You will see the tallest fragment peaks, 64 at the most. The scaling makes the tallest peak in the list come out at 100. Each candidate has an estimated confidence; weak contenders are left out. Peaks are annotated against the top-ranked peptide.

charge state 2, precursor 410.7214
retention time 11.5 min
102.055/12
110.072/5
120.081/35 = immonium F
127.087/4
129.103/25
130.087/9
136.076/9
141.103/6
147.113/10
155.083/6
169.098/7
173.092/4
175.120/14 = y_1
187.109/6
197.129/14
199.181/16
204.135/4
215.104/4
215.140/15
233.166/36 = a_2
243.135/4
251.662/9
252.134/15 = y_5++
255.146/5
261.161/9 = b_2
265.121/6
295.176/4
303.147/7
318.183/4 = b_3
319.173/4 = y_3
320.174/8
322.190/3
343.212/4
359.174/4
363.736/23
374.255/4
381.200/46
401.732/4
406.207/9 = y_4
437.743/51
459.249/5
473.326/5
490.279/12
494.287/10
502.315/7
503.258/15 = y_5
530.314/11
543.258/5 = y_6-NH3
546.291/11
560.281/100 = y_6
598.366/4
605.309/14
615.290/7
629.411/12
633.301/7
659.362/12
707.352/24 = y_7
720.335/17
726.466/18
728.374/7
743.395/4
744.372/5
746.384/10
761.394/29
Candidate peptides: {"LFGPSGSR": "99%"}
PTMs: none; Theoretical neutral mass: 819.4239 Da; Error: +5.3 ppm; Protein match: 5-oxoprolinase subunit A (pxpA, A0A8S0Y1J9); Residues: 141-148; Observed mass: 819.428 Da; Stretches of unproven order: G6-S7
Further peaks fit a co-eluting peptide: YRPIESPAPGVVARK, charge 4, m/z 410.74; its peaks: y_1 147.113; b_2 320.174; y_3 374.255; b_4 530.314; y_6 629.411; y_7 726.466; b_6 746.384

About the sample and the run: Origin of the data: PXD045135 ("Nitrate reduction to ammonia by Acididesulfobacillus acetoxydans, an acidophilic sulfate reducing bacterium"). Sample organism: Acididesulfobacillus acetoxydans. Recorded for this sample: strain: DSM 29876; material: cells; medium: anoxic basal medium with glycerol and yeast extract; time: mid-exponential phase; treatment: nitrate as electron acceptor (20 mM nitrate). Proteolytic enzyme: trypsin. Fragmentation was carried out by HCD, with Orbitrap Exploris 480 as the instrument.